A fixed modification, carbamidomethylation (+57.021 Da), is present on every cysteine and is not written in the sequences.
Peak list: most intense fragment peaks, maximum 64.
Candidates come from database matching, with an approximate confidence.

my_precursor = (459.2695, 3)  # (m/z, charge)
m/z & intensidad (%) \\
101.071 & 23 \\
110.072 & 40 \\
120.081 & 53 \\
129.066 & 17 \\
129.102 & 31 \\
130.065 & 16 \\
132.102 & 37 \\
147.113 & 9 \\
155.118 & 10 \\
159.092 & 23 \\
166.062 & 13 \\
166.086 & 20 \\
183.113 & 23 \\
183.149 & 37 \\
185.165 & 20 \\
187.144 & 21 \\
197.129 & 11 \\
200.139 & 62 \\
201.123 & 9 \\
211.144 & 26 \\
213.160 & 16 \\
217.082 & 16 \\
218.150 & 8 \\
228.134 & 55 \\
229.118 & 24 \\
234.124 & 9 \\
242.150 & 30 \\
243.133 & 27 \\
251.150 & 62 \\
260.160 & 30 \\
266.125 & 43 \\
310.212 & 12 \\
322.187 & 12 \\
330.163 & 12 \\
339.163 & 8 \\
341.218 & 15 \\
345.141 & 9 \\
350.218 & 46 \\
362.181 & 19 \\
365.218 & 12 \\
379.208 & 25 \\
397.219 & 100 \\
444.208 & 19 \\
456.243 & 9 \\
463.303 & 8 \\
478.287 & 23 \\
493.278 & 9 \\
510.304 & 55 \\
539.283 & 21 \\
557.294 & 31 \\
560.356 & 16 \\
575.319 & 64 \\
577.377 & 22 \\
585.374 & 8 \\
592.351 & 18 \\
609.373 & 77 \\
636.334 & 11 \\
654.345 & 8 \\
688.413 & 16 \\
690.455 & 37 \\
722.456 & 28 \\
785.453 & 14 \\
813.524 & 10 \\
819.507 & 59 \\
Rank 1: AGVIDTPLVIHQL
Posterior probability: 99%
Other possibilities: none
Formula: C63H106N16O18 | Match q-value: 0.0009 | From protein: Myosin motor domain-containing protein (NEMVEDRAFT_v1g4553, A7RUF9) | Residues: 150-162 | Organism: Nematostella vectensis | Neutral mass: 1374.787 Da | Termini: one end was not made by the enzyme
Peaks accounted for:
132.102 y1
260.160 y2
397.219 y3
510.304 y4
609.373 y5
722.456 y6
819.507 y7
129.066 b2
228.134 b3
341.218 b4
456.243 b5
557.294 b6
654.345 b7
242.150 y2-H2O
243.133 y2-NH3
379.208 y3-H2O
493.278 y4-NH3
592.351 y5-NH3
539.283 b6-H2O
636.334 b7-H2O
101.071 a2
200.139 a3
183.149 internal PL-CO
185.165 internal VI-CO
201.123 internal ID-CO
211.144 internal PL
213.160 internal VI
217.082 internal DT
229.118 internal ID
251.150 internal IH
266.125 internal HQ
310.212 internal PLV
330.163 internal IDT
350.218 internal VIH
463.303 internal LVIH
560.356 internal PLVIH
688.413 internal PLVIHQ
110.072 imm(H)

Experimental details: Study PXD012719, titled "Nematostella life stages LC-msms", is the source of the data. Organism: Nematostella vectensis. The proteins had been digested by trypsin. Data were collected on Q Exactive. The software merged each recognised isotope cluster into one peak at charge 1.